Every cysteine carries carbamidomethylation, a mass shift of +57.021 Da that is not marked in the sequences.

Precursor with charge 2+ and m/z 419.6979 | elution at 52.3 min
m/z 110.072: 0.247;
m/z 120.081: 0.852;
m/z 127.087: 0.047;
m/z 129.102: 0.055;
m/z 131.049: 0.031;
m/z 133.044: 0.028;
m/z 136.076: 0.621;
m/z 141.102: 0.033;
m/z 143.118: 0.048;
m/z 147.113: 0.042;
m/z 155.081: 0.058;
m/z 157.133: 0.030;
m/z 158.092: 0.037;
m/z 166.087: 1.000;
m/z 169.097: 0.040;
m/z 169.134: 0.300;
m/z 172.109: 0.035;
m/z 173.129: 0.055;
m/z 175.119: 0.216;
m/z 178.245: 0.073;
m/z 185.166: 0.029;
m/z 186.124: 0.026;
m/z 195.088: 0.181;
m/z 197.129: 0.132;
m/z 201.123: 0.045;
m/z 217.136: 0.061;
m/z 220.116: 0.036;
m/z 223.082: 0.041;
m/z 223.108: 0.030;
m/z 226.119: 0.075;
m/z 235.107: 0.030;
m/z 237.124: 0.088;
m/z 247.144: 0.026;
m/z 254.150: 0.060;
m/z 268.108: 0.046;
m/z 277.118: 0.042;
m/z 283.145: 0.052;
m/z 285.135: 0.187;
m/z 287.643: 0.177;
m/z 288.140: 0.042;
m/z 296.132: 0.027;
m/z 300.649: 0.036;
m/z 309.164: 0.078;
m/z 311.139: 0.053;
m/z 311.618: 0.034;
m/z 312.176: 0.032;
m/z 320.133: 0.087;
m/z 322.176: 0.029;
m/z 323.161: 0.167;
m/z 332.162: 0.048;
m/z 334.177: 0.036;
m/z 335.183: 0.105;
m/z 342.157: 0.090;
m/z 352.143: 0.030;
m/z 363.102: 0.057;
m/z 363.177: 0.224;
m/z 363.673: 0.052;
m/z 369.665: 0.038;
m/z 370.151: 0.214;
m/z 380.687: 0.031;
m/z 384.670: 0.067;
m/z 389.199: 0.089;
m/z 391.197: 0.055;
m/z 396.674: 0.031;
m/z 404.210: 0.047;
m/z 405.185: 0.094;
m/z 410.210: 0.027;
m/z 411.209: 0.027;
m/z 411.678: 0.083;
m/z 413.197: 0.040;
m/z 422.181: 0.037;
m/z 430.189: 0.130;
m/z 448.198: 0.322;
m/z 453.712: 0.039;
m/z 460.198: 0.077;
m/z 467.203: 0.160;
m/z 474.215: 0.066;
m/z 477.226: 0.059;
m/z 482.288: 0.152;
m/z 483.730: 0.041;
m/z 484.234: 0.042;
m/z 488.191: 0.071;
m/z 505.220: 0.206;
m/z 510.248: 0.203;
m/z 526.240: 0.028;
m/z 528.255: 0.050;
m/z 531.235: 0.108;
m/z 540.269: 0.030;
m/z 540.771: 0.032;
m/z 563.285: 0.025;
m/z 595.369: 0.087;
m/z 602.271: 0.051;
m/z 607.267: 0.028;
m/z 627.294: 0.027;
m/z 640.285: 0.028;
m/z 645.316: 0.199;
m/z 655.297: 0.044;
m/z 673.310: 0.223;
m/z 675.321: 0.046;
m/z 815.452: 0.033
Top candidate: YFHGPAF
Confidence in the match: 99%
Not ruled out: n/a
Mods: none; Calculated mass: 837.3810 Da; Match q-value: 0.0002; Neutral mass: 837.381 Da; Cleavage: one end was not made by the enzyme; Order not fixed by the main ion series: none
Explained peaks: y1 166.087 | y2 237.124 | y3 334.177 | y4 391.197 | y5 528.255 | y6 675.321 | b2 311.139 | b3 448.198 | b4 505.220 | b5 602.271 | b6 673.310 | b3-H2O 430.189 | b6-H2O 655.297 | a2 283.145 | a4 477.226 | a6 645.316 | internal-GP-CO 127.087 | internal-PA-CO 141.102 | internal-GP 155.081 | internal-PA 169.097 | internal-HG 195.088 | internal-GPA 226.119 | internal-FH 285.135 | internal-FHG 342.157 | internal-HGPA 363.177 | imm(H) 110.072 | imm(F) 120.081 | imm(Y) 136.076

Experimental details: Sample species: Moorella thermoacetica ATCC 39073. Sample conditions: strain: ATCC 39073. The protein sample was treated with trypsin for digestion. Recorded with HCD fragmentation (instrument: Orbitrap Fusion Lumos).